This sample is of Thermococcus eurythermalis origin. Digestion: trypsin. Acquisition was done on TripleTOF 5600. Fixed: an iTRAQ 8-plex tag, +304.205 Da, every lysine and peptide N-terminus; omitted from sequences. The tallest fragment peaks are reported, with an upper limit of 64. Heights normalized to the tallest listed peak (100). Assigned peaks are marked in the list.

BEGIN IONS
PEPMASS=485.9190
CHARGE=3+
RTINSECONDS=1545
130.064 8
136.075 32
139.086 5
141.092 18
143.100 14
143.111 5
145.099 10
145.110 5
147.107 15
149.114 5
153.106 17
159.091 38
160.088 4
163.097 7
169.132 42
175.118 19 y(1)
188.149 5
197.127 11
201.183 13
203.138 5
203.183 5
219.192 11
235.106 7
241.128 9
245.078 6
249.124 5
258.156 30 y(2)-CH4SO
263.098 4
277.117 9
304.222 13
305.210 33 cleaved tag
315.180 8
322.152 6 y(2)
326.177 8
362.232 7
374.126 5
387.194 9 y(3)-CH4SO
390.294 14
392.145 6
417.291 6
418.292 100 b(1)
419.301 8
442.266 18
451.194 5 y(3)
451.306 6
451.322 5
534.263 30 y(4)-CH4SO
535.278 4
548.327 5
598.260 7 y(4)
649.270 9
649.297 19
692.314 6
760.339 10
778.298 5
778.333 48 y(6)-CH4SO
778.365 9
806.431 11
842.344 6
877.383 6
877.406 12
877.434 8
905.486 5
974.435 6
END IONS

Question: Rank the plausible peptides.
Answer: IPVEDFEM[Oxidation]R - very high

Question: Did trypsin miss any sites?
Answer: No missed cleavages.

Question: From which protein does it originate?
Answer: Small ribosomal subunit protein uS2 (rps2, A0A097QTI8), residues 189 to 197.

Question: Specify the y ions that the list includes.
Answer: y1, y2, y3 and y4.

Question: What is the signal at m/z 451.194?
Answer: The peak at m/z 451.194 is the ion y(3), which here means the last 3 residues (EMR), charge 1+.